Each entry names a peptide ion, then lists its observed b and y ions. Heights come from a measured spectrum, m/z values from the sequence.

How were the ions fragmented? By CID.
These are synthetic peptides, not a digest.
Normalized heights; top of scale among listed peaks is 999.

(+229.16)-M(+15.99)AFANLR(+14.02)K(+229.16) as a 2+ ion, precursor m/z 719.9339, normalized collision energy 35
376.276 999 y_1
377.206 350 b_1
387.263 40 y_4²⁺
422.782 30 y_5²⁺
448.243 150 b_2
496.316 60 y_6²⁺
531.835 430 y_7²⁺
532.300 290 b_7²⁺
546.393 150 y_2
595.311 250 b_3
659.477 619 y_3
666.348 300 b_4
773.519 180 y_4
780.391 70 b_5
844.557 290 y_5
893.475 120 b_6
991.625 340 y_6
1062.662 719 y_7
1063.592 539 b_7

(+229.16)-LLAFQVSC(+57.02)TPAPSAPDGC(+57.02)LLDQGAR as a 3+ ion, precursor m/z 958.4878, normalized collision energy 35
303.178 24 y_3
343.254 35 b_1
386.719 12 y_7²⁺
431.236 59 y_4
456.338 35 b_2
495.245 71 y_9²⁺
527.375 82 b_3
546.263 82 y_5
601.285 176 y_11²⁺
636.804 94 y_12²⁺
659.347 82 y_6
674.444 82 b_4
680.320 24 y_13²⁺
728.846 999 y_14²⁺
764.365 47 y_15²⁺
772.431 71 y_7
802.502 153 b_5
812.891 529 y_16²⁺
863.415 165 y_17²⁺
901.571 259 b_6
932.462 106 y_8
986.946 82 y_19²⁺
988.603 106 b_7
989.483 118 y_9
1036.480 59 y_20²⁺
1100.510 47 y_21²⁺
1104.510 118 y_10
1148.634 118 b_8
1174.044 35 y_22²⁺
1201.563 376 y_11
1209.562 35 y_23²⁺
1249.681 317 b_9
1266.104 71 y_24²⁺
1272.600 82 y_12
1346.734 12 b_10
1359.632 59 y_13
1417.771 341 b_11
1456.685 153 y_14
1514.824 12 b_12
1601.856 24 b_13
1624.775 47 y_16
1672.893 47 b_14

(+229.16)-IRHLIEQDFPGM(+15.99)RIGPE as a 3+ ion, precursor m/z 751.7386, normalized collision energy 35
431.795 43 b_5²⁺
496.316 130 b_6²⁺
560.345 87 b_7²⁺
617.859 999 b_8²⁺
691.393 434 b_9²⁺
696.317 87 y_12²⁺
718.355 87 y_6
739.919 87 b_10²⁺
809.401 87 y_14²⁺
872.429 174 y_8
955.981 217 y_16²⁺
1019.498 217 y_9

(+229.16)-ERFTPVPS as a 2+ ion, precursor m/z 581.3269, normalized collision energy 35
203.103 480 y_2
359.213 50 b_1
382.219 70 b_4²⁺
399.224 30 y_4
430.745 70 b_5²⁺
480.279 819 b_6²⁺
500.271 30 y_5
515.314 80 b_2
528.806 430 b_7²⁺
662.382 20 b_3
763.430 90 b_4
803.441 40 y_7
860.483 20 b_5
959.551 999 b_6

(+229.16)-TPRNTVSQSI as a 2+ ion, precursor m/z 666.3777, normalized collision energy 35
219.134 44 y_2
331.218 222 b_1
400.235 67 b_5²⁺
428.271 89 b_2
449.769 89 b_6²⁺
493.285 89 b_7²⁺
557.314 821 b_8²⁺
584.372 67 b_3
600.830 999 b_9²⁺
634.341 22 y_6
698.415 22 b_4
799.462 44 b_5
898.531 178 b_6
985.563 111 b_7
1001.537 621 y_9
1113.621 89 b_8

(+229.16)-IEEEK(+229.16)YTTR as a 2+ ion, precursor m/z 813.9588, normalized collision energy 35
276.167 40 y_2
343.254 300 b_1
377.214 100 y_3
449.271 160 y_5²⁺
472.297 559 b_2
513.793 200 y_6²⁺
540.278 190 y_4
544.324 130 b_5²⁺
578.314 480 y_7²⁺
601.339 559 b_3
625.855 190 b_6²⁺
642.835 190 y_8²⁺
676.379 280 b_7²⁺
726.903 649 b_8²⁺
730.382 879 b_4
897.536 999 y_5
1026.578 589 y_6
1087.640 180 b_5
1155.621 629 y_7
1250.703 180 b_6
1284.663 749 y_8
1351.751 80 b_7
1452.799 490 b_8

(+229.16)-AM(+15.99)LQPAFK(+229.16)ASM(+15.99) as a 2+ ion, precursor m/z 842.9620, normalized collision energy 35
301.207 111 b_1
448.243 166 b_2
498.773 55 y_7²⁺
561.327 166 b_3
562.802 55 y_8²⁺
681.380 222 y_4
689.385 999 b_4
716.923 555 b_9²⁺
760.439 611 b_10²⁺
786.438 166 b_5
828.449 111 y_5
857.475 55 b_6
996.539 888 y_7
1004.544 55 b_7
1124.597 111 y_8
1384.717 55 y_10

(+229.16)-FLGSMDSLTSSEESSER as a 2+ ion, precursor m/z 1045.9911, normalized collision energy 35
377.239 170 b_1
478.226 120 y_4
490.323 150 b_2
547.344 100 b_3
606.273 40 y_11²⁺
607.268 120 y_5
634.376 110 b_4
729.307 20 y_13²⁺
736.311 40 y_6
765.417 90 b_5
801.333 40 y_15²⁺
823.343 60 y_7
857.875 10 y_16²⁺
880.444 999 b_6
910.375 150 y_8
967.476 160 b_7
1011.423 180 y_9
1080.560 120 b_8
1124.507 90 y_10
1181.607 120 b_9
1211.539 979 y_11
1268.639 40 b_10
1326.566 140 y_12
1355.671 30 b_11
1457.606 80 y_13
1484.714 80 b_12
1544.638 90 y_14
1601.660 260 y_15
1613.757 120 b_13
1700.789 20 b_14
1714.744 170 y_16
1916.863 70 b_16

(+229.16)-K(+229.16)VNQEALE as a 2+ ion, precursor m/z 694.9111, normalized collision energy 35
464.803 100 b_4²⁺
529.324 669 b_5²⁺
564.843 889 b_6²⁺
587.428 60 b_1
589.283 10 y_5
621.385 999 b_7²⁺
800.539 30 b_3
928.598 20 b_4
1057.641 30 b_5
1128.678 30 b_6

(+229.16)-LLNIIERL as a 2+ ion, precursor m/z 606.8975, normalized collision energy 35
288.203 260 y_2
343.254 280 b_1
417.246 30 y_3
456.338 180 b_2
530.330 90 y_4
541.350 999 b_7²⁺
570.381 230 b_3
643.414 60 y_5
683.465 480 b_4
757.457 230 y_6
796.549 410 b_5
870.541 440 y_7
925.592 480 b_6

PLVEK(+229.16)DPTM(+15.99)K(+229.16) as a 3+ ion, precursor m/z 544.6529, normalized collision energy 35
211.144 130 b_2
310.213 60 b_3
312.683 40 y_3²⁺
361.209 569 y_4²⁺
376.276 190 y_1
398.760 160 b_5²⁺
418.723 30 y_5²⁺
439.255 50 b_4
456.274 999 b_6²⁺
504.800 90 b_7²⁺
523.311 939 y_2
555.324 30 b_8²⁺
597.352 190 y_6²⁺
624.359 70 y_3
628.842 40 b_9²⁺
661.873 330 y_7²⁺
711.407 330 y_8²⁺
721.412 529 y_4
767.949 60 y_9²⁺
796.513 30 b_5
836.439 60 y_5
911.540 380 b_6